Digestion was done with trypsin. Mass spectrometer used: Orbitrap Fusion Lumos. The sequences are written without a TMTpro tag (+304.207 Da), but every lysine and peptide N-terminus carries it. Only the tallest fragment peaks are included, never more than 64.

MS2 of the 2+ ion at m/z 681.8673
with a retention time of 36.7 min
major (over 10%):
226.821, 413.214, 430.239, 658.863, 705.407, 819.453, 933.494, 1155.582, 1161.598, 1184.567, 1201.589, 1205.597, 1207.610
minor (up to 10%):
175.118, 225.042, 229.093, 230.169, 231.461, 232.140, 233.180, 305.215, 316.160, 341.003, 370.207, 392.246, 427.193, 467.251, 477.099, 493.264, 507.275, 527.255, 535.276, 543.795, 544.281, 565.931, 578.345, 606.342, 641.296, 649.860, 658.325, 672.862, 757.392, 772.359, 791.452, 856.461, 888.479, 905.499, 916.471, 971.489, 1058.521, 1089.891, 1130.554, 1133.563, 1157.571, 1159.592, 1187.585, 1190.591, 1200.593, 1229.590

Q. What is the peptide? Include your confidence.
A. SS[Formyl]VVNNPTGR
Confidence: probable, 90%

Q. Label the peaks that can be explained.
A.
y1: 175.118
y2: 232.140
whole tag: 305.215
y3-NH3: 316.160
b1: 392.246
y4-NH3: 413.214
NNPT internal: 427.193
y4: 430.239
b2: 507.275
y5-NH3: 527.255
y5: 544.281
a3: 578.345
b3: 606.342
y6-NH3: 641.296
y6: 658.325
p-H2O++: 672.862
b4: 705.407
y7: 757.392
a5: 791.452
b5: 819.453
y8: 856.461
a6: 905.499
b6-NH3: 916.471
b6: 933.494
y9: 971.489